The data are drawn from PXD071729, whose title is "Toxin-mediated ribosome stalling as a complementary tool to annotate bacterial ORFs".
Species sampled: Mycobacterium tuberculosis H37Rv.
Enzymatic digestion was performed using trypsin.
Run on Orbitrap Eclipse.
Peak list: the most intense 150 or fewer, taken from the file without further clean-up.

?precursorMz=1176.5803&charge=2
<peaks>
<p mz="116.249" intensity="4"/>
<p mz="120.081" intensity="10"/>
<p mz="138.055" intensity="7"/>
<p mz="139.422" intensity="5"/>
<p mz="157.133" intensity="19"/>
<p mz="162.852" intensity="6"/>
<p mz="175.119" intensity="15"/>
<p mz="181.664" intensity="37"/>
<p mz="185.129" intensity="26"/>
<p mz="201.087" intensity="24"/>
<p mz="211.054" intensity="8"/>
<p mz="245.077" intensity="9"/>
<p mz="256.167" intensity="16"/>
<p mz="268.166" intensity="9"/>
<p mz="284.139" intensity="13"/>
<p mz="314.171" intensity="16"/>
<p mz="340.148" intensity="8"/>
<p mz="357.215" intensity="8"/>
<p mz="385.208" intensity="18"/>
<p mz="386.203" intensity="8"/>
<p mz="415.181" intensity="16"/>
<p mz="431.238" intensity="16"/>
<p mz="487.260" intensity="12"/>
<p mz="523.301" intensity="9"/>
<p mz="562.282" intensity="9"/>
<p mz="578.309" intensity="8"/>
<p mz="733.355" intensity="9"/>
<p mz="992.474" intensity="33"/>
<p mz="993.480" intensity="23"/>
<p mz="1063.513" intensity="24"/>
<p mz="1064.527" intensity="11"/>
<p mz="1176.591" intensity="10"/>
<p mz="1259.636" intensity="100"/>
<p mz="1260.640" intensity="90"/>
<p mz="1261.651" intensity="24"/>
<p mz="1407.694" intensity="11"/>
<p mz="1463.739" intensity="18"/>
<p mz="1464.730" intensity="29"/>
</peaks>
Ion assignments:
ion	m/z
y1	175.119
y5	431.238
y6	578.309
y9	992.474
y10	1063.513
y12	1259.636
y14	1463.739
b2	185.129
b3	256.167
b4	385.208
a2	157.133
a4	357.215
int(AE)	201.087
int(DE)	245.077
int(PVA)	268.166
int(PW)	284.139
int(LAE)	314.171
int(PWM)	415.181
imm F	120.081
y9 13C	993.480
y12 13C	1260.640
y12 13C2	1261.651
y14 13C	1464.730
Sequence: ALAEIDEFGFPVAPWMFGAAGR [0.90]
Modified residues: none | Formula: C111H158N26O29S | Mass error: +2.2 ppm | Explained intensity: 79% | From protein: propanoyl-CoA C-acyltransferase (ltp1, O33332) | Protein's organism: Mycobacterium tuberculosis